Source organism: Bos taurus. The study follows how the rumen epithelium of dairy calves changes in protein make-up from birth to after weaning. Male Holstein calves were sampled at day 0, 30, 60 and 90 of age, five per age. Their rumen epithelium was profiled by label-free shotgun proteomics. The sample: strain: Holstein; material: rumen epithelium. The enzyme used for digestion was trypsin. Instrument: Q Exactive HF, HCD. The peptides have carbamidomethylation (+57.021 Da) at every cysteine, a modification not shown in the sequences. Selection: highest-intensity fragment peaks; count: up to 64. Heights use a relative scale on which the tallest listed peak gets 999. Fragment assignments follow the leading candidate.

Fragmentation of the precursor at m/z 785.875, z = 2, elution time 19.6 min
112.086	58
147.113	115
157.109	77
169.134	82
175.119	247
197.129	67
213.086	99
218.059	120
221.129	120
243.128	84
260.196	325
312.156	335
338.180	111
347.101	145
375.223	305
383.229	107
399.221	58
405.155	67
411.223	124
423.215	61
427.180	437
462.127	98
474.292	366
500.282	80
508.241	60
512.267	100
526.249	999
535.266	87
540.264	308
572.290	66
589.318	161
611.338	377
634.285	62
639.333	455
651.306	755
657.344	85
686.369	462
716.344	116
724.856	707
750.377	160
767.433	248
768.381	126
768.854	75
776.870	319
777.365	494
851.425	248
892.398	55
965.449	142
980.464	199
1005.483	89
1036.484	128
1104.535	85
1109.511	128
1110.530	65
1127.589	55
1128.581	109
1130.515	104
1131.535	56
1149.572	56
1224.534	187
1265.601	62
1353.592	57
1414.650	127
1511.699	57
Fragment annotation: 175.119 -> y1 +R, 535.266 -> y4 +ICS, 892.398 -> y7 +NNE, 1005.483 -> y8 +I, 1104.535 -> y9 +V, 1414.650 -> y11 +M[Oxidation]Y, 1036.484 -> b8, 1149.572 -> b9 +I, 157.109 -> y1-H2O, 405.155 -> y3-NH3, 776.870 -> parent-H2O^2, 777.365 -> parent-NH3^2, 112.086 -> imm. R-NH3
Best candidate: RM[Oxidation]YVINNEICSR
Confidence: good
PTMs: oxidation on M2 | Molecular formula: C64H107N21O21S2 | Monoisotopic mass: 1569.7392 Da | Intensity explained: 16% | Bonds covered: 7 of 11 | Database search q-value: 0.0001 | Source protein: Microfibrillar-associated protein 5 (MFAP5, Q28022) | Protein positions: 112-123 | Taxon: Bos taurus | Precursor neutral mass: 1569.735 Da
Apparently also in the isolation window: CGEDEETVPSEYR, 2+, precursor 785.82. Ions: 218.059 -> b2, 338.180 -> y2, 347.101 -> b3, 462.127 -> b4, 651.306 -> y5, 750.377 -> y6, 851.425 -> y7, 980.464 -> y8, 1109.511 -> y9, 1224.534 -> y10